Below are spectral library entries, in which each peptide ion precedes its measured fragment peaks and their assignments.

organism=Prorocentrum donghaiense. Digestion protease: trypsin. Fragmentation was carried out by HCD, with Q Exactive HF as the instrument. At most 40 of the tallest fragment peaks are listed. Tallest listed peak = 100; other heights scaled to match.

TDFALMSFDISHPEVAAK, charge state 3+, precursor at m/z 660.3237
104.053 11 imm M
110.071 11 imm H
120.081 100 imm F
129.066 8
129.102 21 y1-H2O
130.086 11 y1-NH3
136.075 10
143.117 7
147.113 18 y1
157.133 9 internal AL-CO
169.133 10
171.076 16
175.118 8
185.128 11 internal AL
189.087 16 a2
191.118 12 internal FA-CO
201.123 9 y2-NH3
207.112 8 internal SF-CO
217.082 38 b2
217.136 9 internal LM-CO
218.149 7 y2
219.112 20 internal FA
235.106 9 internal SF
245.131 8 internal LM
263.102 7 internal DF
289.186 8 y3
332.196 6 internal FAL
334.138 7 internal DFA
344.143 6
350.134 11 internal SFD
364.149 21 b3
435.188 7 b4
601.361 6
614.348 28 y6
751.401 8 y7
828.485 7
838.442 16 y8
951.525 6 y9
1066.545 8 y10
1300.648 8 y12
Posterior probability: 99%

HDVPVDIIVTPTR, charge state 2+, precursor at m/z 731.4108
101.072 5
110.071 77 imm H
120.081 34
129.102 22
130.086 8
136.075 15
147.113 16
159.076 5
159.091 6
169.133 9 internal VP-CO
175.119 15 y1
181.109 8
185.165 12 internal IV-CO
197.128 9 internal VP
201.123 7 internal VT
213.159 8 internal IV
215.138 5
219.149 22
235.081 6 b2-H2O
244.165 19
247.143 11
253.093 100 b2
262.139 8
272.174 5
279.134 5
302.097 5
312.156 6 internal DVP
324.166 6 a3
334.150 62 b3-H2O
352.161 50 b3
373.220 6 y3
472.276 38
474.268 6 y4
571.347 6
686.418 6 y6
799.503 16 y7
914.523 8 y8
1110.650 83 y10
1209.719 17 y11
1324.752 12 y12
Posterior probability: 90%

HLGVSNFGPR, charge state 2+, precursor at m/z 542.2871
104.053 4
110.071 100 imm H
120.081 20 imm F
129.102 22
130.065 3
130.086 3
136.076 8
138.066 7
145.097 4
147.112 8
153.102 4
157.133 5
159.091 10
169.133 3
171.112 6 internal LG
173.128 5
175.119 13 y1
178.134 10
206.098 4
206.128 4
223.155 68 a2
244.165 4
245.094 5
251.121 7
251.149 49 b2
255.144 5 y2-NH3
290.160 6 b3-H2O
294.180 7
308.171 3 b3
312.165 4 y3-NH3
491.254 6
677.335 8 y6
736.394 5
737.400 12
772.466 3
776.400 4 y7
804.389 3
816.399 3 y8-NH3
833.424 72 y8
946.507 28 y9
Posterior probability: 99%